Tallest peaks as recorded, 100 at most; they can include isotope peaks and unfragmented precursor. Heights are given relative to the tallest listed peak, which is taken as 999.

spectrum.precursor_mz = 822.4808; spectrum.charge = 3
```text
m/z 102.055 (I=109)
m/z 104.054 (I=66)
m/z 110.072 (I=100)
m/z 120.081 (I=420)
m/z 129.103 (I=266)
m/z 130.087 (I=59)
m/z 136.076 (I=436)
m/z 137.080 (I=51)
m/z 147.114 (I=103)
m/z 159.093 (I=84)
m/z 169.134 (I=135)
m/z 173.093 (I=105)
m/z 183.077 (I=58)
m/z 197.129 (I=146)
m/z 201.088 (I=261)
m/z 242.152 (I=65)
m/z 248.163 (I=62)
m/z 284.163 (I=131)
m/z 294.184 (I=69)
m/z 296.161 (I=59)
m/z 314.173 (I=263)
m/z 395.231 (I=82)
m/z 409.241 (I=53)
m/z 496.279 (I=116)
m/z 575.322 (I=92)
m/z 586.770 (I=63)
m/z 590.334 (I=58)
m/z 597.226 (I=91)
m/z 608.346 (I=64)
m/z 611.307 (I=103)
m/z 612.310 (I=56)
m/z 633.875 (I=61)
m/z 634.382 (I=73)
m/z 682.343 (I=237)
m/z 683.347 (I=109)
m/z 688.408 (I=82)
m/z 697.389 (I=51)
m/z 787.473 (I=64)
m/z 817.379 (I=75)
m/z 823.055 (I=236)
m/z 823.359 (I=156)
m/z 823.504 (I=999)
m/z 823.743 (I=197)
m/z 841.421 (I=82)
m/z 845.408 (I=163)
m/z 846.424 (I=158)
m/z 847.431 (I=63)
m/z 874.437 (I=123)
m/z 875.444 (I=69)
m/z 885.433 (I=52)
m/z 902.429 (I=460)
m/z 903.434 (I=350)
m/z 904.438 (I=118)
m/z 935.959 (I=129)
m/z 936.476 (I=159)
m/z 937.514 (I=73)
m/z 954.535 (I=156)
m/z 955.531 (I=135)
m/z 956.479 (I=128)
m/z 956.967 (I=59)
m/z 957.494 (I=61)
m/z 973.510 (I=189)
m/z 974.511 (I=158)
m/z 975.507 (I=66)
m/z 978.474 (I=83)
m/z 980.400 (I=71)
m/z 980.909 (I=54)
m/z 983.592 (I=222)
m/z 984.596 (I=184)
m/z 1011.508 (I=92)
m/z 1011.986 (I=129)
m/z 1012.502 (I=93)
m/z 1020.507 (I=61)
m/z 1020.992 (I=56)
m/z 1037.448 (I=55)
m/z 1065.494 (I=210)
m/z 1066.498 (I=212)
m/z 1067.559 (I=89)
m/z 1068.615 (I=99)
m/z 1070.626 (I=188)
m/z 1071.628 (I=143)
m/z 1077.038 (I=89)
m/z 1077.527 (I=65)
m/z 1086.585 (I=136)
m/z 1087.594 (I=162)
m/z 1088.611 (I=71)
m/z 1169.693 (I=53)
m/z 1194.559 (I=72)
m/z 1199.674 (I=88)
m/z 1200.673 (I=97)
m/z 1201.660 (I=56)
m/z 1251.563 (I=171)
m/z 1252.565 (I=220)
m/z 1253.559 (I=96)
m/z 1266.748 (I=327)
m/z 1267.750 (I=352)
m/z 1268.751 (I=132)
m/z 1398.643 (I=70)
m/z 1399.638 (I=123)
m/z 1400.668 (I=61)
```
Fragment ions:
ion	m/z
imm. E	102.055
imm. M	104.054
y_5	575.322
y_12²⁺	633.875
y_12²⁺+i	634.382
y_6	688.408
y_7	787.473
b_8	874.437
b_8+i	875.444
b_9-NH3	956.479
b_9	973.510
b_9+i	974.511
b_9+2i	975.507
y_9	983.592
y_9+i	984.596
y_10	1070.626
y_10+i	1071.628
b_10	1086.585
b_10+i	1087.594
y_11	1169.693
b_11	1199.674
b_11+i	1200.673
y_12	1266.748
y_12+i	1267.750
y_12+2i	1268.751
Rank 1: SLGKLDEMVLLPVSPVVLSAELR [0.90]
Modified residues: none; Formula: C111H193N27O33S; Calculated mass: 2464.3975 Da; Share of listed intensity explained: 25%; Bond coverage: 10 of 22; Protein: Transcription-repair-coupling factor (mfd, Q72AT7); Observed mass: 2464.421 Da; Residues whose order the peaks leave open: S1-M8, P15-V16, S19-R23
Likely interfering peptide: EALLQAAKELFGEYGYADTTFK/3 at m/z 822.42, with y_1 147.114, b_2 201.088, y_2 294.184, b_3 314.173, y_3 395.231, y_4 496.279, y_5 611.307, y_6 682.343, b_7 697.389, y_7 845.408, y_8 902.429, b_9 954.535, y_9 1065.494, y_11 1251.563

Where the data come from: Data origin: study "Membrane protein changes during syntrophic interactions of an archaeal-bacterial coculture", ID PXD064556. Organisms in this study: Nitratidesulfovibrio vulgaris str. Hildenborough and Methanococcus maripaludis S2. Experimental condition: material: whole cells; medium: CCMA medium, anaerobic, 37 °C; time: stationary phase. The protease here was trypsin. The fragmentation method was HCD, and the measurements were made on Orbitrap Exploris 480.